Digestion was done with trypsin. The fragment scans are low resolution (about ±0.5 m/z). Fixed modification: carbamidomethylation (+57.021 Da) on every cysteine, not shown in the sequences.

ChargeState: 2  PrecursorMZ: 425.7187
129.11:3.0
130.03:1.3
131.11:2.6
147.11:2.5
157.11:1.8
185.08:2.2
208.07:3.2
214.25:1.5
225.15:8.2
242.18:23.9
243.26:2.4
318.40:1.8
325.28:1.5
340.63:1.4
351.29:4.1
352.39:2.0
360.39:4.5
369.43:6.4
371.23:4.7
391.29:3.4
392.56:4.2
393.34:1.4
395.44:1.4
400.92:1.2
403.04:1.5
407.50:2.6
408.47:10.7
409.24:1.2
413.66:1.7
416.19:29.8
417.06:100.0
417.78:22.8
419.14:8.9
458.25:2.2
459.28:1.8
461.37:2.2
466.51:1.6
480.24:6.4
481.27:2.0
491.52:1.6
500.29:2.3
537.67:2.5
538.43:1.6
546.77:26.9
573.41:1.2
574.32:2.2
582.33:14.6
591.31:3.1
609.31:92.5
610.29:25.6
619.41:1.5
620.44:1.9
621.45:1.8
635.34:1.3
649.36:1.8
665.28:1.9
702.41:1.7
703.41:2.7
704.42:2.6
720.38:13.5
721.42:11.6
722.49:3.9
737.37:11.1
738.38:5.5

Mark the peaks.
y1-H2O at 129.11, y1 at 147.11, b2-NH3 at 225.15, b2 at 242.18, y3 at 351.29, b3 at 371.23, parent-H2O 2+ at 417.06, y4 at 480.24, y4 isotope at 481.27, b4 at 500.29, y5-H2O at 591.31, y5 at 609.31, y5 isotope at 610.29, y6-NH3 at 720.38, y6 at 737.37, y6 isotope at 738.38

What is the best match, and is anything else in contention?
LQEEGFK
Match confidence: 0.99

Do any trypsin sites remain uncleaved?
None.